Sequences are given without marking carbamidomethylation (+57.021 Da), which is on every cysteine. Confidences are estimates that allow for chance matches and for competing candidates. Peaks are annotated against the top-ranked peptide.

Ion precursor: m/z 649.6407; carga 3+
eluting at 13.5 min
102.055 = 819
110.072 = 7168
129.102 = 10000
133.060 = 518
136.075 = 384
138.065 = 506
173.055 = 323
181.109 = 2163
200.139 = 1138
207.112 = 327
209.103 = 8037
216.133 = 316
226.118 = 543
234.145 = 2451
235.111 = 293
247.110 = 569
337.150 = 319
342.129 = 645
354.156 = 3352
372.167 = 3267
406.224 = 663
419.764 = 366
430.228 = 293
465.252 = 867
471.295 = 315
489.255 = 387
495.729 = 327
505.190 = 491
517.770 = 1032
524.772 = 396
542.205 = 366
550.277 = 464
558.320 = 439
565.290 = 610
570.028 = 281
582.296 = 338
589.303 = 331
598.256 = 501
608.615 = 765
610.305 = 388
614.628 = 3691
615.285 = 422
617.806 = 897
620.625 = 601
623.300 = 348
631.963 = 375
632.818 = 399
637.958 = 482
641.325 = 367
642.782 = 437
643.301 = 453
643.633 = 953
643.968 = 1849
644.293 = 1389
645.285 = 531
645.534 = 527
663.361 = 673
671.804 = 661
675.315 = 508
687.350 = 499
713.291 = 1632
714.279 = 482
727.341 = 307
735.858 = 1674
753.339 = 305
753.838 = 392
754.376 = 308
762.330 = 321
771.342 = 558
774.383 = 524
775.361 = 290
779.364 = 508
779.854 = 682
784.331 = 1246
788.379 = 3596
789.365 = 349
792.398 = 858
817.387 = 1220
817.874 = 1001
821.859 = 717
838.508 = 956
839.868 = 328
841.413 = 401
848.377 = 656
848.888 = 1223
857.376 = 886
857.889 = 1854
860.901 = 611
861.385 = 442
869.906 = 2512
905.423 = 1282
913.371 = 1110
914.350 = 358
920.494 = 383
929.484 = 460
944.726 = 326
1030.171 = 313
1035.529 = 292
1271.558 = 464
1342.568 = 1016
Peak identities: 234.145 [y2 +KS], 406.224 [y4 +TA], 663.361 [y6 +KE], 792.398 [y7 +E], 920.494 [y8 +K], 517.770 [y9(2+) +N], 582.296 [y10(2+) +E], 617.806 [y11(2+) +A], 675.315 [y12(2+) +D], 788.379 [y14(2+) +PE], 869.906 [y15(2+) +Y], 905.423 [y16(2+) +A], 209.103 [b2 +HA], 372.167 [b3 +Y], 235.111 [b4(2+) +P], 598.256 [b5 +E], 713.291 [b6 +D], 784.331 [b7 +A], 913.371 [b8 +E], 642.782 [b11(2+) +NKE], 771.342 [b13(2+) +KE], 821.859 [b14(2+) +T], 857.376 [b15(2+) +A], 216.133 [y2-H2O], 774.383 [y7-H2O], 779.364 [y14-H2O(2+)], 779.854 [y14-NH3(2+)], 860.901 [y15-H2O(2+)], 861.385 [y15-NH3(2+)], 354.156 [b3-H2O], 762.330 [b13-H2O(2+)], 848.377 [b15-H2O(2+)], 848.888 [b15-NH3(2+)], 181.109 [a2], 643.633 [precursor-H2O(3+)], 643.968 [precursor-NH3(3+)], 200.139 [internal AK], 342.129 [internal PED], 430.228 [internal KETA], 505.190 [internal YPED], 542.205 [internal PEDAE], 102.055 [immonium E], 110.072 [immonium H], 136.075 [immonium Y]
Leading candidate: HAYPEDAENKEKETAKS, 99%
Modifications: none; Formula: C82H127N23O32; Monoisotopic mass: 1945.9017 Da; Precursor error: -0.8 ppm; Intensity explained: 58%; Cleavages seen: 14 of 16; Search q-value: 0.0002; Source protein: Chromobox protein homolog 5 (CBX5, P45973); Location: 175-191; Protein's organism: Homo sapiens; Neutral mass: 1945.900 Da; Order not shown by the fragments: K12-E13, K16-S17

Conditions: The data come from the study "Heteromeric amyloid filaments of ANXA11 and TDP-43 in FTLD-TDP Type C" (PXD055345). Source organism: Homo sapiens. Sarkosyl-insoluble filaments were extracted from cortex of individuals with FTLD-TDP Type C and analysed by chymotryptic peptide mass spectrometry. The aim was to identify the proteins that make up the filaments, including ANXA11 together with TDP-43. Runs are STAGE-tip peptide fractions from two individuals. Conditions of this sample: material: prefrontal cortex, sarkosyl-insoluble filament extract; clinical group: FTLD-TDP type C; extract: sarkosyl-insoluble, chymotrypsin digest; fraction: 1. Protease used: chymotrypsin. Instrument and fragmentation method: Q Exactive Plus, HCD.